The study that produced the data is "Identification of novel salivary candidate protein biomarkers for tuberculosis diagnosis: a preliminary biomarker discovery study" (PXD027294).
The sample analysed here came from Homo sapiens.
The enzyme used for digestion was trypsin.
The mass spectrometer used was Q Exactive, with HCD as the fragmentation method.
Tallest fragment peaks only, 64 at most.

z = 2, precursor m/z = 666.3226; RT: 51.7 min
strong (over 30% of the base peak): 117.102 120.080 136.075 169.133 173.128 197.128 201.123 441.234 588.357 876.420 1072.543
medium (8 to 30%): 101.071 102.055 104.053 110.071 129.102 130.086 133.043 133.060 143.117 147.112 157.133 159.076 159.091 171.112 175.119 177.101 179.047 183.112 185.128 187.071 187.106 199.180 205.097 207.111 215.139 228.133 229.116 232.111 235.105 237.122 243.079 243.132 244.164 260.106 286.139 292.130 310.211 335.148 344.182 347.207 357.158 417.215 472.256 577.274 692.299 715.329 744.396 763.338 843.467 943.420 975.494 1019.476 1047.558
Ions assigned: {"y1 +R": 175.12, "y2 +C[+57.0215]": 335.15, "y4 +IE": 577.27, "y5 +D": 692.30, "y6 +A": 763.34, "y7 +L": 876.42, "y8 +V": 975.49, "y9 +P": 1072.54, "b2 +VC[+57.0215]": 260.11, "b3 +P": 357.16, "a2": 232.11, "internal PVL": 310.21, "Imm-E": 102.06, "Imm-C(cam)": 133.04}
Candidate sequences:
1. VC[+57.0215]PVLADIEC[+57.0215]R (99%)
Mods: carbamidomethylation on C2 and carbamidomethylation on C10
Molecular formula: C55H94N16O18S2
Calculated mass: 1330.6373 Da
Share of listed intensity explained: 27%
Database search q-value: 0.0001
Species: Homo sapiens
Precursor neutral mass: 1330.631 Da
Residues whose order the peaks leave open: V1-C2, I8-E9